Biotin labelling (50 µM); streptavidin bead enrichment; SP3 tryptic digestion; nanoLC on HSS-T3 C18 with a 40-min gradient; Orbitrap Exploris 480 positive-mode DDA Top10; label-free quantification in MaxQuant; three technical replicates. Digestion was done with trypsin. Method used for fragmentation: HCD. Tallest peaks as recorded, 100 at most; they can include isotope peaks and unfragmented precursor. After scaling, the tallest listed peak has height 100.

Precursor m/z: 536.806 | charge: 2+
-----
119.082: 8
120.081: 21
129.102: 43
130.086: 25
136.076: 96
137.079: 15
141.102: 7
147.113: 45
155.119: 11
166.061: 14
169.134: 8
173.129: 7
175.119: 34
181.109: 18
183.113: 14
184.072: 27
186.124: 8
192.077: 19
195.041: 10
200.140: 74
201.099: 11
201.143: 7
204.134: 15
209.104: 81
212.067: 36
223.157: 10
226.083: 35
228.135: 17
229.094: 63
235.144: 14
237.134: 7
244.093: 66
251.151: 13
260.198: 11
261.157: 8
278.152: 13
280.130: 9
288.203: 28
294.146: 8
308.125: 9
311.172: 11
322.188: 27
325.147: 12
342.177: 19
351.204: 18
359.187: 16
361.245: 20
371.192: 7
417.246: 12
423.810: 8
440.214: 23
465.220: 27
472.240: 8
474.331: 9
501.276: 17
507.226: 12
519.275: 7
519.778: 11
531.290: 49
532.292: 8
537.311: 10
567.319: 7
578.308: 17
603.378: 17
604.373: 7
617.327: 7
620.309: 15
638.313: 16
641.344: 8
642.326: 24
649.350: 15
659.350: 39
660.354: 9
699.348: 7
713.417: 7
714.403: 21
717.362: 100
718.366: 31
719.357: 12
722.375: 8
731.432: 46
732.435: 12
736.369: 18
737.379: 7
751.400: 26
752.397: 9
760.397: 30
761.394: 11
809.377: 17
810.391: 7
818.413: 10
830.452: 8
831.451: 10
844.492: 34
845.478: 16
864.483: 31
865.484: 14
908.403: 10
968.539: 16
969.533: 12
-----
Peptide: NNIQEITIK (confident, 99%)
Modifications: none
Molecular formula: C46H81N13O16
Monoisotopic mass: 1071.5924 Da
Observed mass: 1071.597 Da
Ions assigned:
ion	m/z
y1-H2O+	129.102
y1-NH3+	130.086
y1+	147.113
a2+	201.099
b2-NH3+	212.067
b2+	229.094
y2+	260.198
b3+	342.177
y3+	361.245
y4+	474.331
y5+	603.378
y6-H2O+	713.417
y6-NH3+	714.403
y6+	731.432
y6+ isotope	732.435
Looks chimeric with: NNVHIASLTQNEIR/3 at m/z 536.96, with y1+ 175.119, y2+ 288.203, y3+ 417.246, b4+ 465.220, y4+ 531.290, b5+ 578.308, y5+ 659.350, y6+ 760.397